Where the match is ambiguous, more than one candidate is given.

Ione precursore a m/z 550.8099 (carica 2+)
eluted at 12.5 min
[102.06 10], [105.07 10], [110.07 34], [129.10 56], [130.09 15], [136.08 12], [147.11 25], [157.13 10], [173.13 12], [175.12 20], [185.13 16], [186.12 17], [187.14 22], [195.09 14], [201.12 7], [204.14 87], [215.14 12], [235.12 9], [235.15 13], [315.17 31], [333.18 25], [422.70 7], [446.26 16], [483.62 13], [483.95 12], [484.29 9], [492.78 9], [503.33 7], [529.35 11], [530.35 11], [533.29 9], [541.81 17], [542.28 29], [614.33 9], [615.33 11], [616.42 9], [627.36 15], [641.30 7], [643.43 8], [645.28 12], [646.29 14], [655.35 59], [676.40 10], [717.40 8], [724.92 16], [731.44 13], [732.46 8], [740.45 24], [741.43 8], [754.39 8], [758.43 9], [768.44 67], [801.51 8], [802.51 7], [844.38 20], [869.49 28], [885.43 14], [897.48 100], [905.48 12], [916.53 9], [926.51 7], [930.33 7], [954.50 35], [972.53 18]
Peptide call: GREQALLEGK, 99%
PTMs: none | Elemental formula: C46H81N15O16 | Theoretical neutral mass: 1099.5986 Da | Bond coverage: 4 of 9 | Protein match: BREX system P-loop protein BrxC (DVU_2025, Q72AH0)
Matched peaks:
147.11,y1
204.14,y2
333.18,y3
446.26,y4
655.35,b6
768.44,b7
897.48,b8
954.50,b9
129.10,y1-H2O
130.09,y1-NH3
186.12,y2-H2O
315.17,y3-H2O
627.36,a6
740.45,a7
869.49,a8
926.51,a9
541.81,parent-H2O²⁺
157.13,int. AL-CO
185.13,int. AL
102.06,imm E

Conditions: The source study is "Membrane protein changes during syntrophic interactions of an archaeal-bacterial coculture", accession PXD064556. Species listed for the study: Nitratidesulfovibrio vulgaris str. Hildenborough and Methanococcus maripaludis S2. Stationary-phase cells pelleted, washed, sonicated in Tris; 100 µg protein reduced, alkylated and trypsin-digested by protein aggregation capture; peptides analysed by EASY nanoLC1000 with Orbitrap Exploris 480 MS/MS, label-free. The sample: material: whole cells; medium: CCMA medium, anaerobic, 37 °C; time: stationary phase. Cleaved with trypsin. Fragment spectra were generated by HCD and measured on Orbitrap Exploris 480.